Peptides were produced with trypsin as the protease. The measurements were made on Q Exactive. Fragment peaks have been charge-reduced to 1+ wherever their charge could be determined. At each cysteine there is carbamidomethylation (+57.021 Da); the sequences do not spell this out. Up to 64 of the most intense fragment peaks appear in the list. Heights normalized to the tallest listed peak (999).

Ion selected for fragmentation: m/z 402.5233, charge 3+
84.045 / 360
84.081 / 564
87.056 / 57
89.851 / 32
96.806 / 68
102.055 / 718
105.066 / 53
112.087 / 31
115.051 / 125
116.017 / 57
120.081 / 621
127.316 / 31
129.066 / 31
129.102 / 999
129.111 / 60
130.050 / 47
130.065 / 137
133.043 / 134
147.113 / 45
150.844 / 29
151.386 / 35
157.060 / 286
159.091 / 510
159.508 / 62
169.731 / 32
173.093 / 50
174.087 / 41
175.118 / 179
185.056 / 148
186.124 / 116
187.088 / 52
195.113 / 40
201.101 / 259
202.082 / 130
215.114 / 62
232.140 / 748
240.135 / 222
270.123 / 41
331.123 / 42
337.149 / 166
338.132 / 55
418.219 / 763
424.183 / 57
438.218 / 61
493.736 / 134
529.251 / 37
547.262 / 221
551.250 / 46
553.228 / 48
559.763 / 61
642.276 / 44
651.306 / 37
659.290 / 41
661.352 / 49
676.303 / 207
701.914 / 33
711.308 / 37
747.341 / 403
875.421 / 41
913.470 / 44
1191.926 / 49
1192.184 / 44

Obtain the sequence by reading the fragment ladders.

The precursor at m/z 402.5233, charge 3+, has a neutral mass of 1204.548 Da.

The y-ion series, read from the C-terminus, with a start of 19.018 (water plus a proton):
y1 175.118: +156.100 = R
y2 232.140: +57.022 = G
y3 418.219: +186.079 = W
y4 547.262: +129.043 = E
y5 676.303: +129.041 = E
y6 747.341: +71.038 = A
y7 875.421: +128.080 = K
MH+ - last y ion: 330.13 = residues left unassigned

The b series goes from the N-terminus, and its starting value is a proton (1.007):
b2 202.082: +201.075 = a gap consistent with N + S
b3 331.123: +129.041 = E
b ion 659.290: +328.167 = residues left unassigned

The steps fix [gap 201.075]EKAEEWGR, where a mass stands for residues that they leave open.

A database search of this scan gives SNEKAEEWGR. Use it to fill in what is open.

- SN: calculated 201.075, observed 201.075
Calculated mass 1204.547 Da; observed 1204.548 Da.

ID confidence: almost certain
Assigned peaks:
- y3, 418.219
- y2, 232.140
- E immonium, 102.055
- K-NH3 immonium, 84.081
- W immonium, 159.091
- y6, 747.341
- E-H2O immonium, 84.045
- y3-NH3++, 201.101
- y4, 547.262
- y5, 676.303
- y1, 175.118
- b2-NH3, 185.056
- y8-H2O++, 493.736
- b2, 202.082
- y2-NH3, 215.114
- y9++, 559.763
- y7++, 438.218
- R immonium, 129.111
- N immonium, 87.056
- y9-NH3++, 551.250
- b6-NH3, 642.276
- b3, 331.123
- a2, 174.087
- b6, 659.290
- y7, 875.421
- y4-H2O, 529.251
- R-NH3 immonium, 112.087